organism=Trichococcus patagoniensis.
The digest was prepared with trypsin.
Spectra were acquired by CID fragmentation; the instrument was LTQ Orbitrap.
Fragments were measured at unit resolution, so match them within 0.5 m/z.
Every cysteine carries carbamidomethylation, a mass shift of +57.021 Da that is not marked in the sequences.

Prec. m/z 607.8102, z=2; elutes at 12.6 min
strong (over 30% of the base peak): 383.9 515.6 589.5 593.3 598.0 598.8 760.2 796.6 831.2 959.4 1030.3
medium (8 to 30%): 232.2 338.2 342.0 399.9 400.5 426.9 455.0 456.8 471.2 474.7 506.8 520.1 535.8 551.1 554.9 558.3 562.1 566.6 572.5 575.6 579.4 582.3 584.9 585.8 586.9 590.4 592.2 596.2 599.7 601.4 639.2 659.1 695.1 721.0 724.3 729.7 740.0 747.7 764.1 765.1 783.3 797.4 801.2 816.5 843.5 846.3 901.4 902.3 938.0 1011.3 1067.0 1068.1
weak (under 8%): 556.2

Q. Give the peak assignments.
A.
- 659.1: y5
- 760.2: y6
- 831.2: y7
- 902.3: y8
- 959.4: y9
- 1030.3: y10
- 515.6: y10++
- 551.1: y11++
- 383.9: b5
- 455.0: b6
- 556.2: b7
- 1068.1: b11
- 639.2: b8-H2O
- 598.8: parent-H2O++

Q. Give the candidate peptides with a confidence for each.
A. {"IAAGAATTTYM[Oxidation]K": "very high"}

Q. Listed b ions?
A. b5, b6, b7 and b11.